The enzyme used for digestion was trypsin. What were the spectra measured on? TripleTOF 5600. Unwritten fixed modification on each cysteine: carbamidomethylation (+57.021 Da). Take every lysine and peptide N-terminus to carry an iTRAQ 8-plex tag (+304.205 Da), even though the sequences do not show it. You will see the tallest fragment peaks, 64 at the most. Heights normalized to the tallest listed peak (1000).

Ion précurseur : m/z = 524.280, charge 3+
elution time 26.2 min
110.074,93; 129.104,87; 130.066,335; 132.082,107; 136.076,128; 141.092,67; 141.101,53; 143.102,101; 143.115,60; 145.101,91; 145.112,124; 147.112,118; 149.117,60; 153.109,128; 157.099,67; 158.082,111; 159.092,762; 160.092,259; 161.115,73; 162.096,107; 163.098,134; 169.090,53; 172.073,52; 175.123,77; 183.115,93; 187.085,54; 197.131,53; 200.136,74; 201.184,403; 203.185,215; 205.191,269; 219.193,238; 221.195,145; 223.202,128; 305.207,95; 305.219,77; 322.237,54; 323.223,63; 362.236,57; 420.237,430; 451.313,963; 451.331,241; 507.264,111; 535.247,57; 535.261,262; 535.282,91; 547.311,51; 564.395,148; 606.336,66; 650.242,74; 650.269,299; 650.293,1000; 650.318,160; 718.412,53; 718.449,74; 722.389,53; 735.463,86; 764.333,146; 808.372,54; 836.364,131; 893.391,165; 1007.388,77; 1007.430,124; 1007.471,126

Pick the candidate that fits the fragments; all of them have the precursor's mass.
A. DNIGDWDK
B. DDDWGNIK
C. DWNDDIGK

Choice B (DDDWGNIK). Matched fragment ions of the b and y series: 2 for A, 9 for B and 2 for C.

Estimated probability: 99%
What each peak is:
* 451.313 = y1
* 564.395 = y2
* 735.463 = y4
* 420.237 = b1
* 535.261 = b2
* 650.293 = b3
* 836.364 = b4
* 893.391 = b5
* 1007.430 = b6
* 718.449 = y4-NH3
* 507.264 = a2
* 808.372 = a4
* 159.092 = imm. W
* 305.207 = whole tag